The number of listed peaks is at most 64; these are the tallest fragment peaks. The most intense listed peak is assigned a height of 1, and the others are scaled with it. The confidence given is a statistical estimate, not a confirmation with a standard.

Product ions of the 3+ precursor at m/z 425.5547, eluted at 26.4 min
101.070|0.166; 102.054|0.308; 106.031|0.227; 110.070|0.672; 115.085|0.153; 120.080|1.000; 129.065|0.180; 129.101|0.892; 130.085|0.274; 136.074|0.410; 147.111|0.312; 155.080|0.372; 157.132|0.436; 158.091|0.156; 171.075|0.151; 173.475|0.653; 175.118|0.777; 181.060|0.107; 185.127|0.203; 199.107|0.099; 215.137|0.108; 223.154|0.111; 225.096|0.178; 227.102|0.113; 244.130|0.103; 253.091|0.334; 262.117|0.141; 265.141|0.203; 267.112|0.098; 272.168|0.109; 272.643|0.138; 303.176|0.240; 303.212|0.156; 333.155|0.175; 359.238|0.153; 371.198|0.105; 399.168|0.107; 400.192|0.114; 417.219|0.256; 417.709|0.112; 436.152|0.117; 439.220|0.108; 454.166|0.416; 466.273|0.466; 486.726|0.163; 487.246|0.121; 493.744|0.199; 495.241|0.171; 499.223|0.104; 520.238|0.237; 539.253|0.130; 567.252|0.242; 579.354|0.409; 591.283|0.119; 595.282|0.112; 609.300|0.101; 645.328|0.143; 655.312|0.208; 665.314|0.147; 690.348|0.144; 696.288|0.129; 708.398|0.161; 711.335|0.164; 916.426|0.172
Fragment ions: y1 +R = 175.118; y2 +K = 303.212; y3 +Y = 466.273; y4 +I = 579.354; y5 +E = 708.398; b2 +HD = 253.091; b4 +SN = 454.166; b5 +L = 567.252; b6 +E = 696.288; b8²⁺ +IY = 486.726; y1-NH3 = 158.091; b4-H2O = 436.152; a2 = 225.096; a5 = 539.253; imm(E) = 102.054; imm(H) = 110.070; imm(Y) = 136.074
Match: HDSNLEIYKR
Estimated probability: 99%
Chemical formula: C55H87N17O18
Error: +0.6 ppm
Explained intensity: 35%
Cleavages seen: 7 of 9
Observed mass: 1273.642 Da
Residues the ladder does not order: H1-D2, S3-N4

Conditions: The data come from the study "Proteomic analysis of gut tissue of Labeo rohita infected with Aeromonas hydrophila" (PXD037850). The sample was obtained from Labeo rohita. The sample: material: intestine tissue; treatment: vehicle (PBS injection); time: 48 hours post infection. The peptides come from proteins digested with trypsin. Fragmentation was carried out by HCD, with Orbitrap Fusion as the instrument.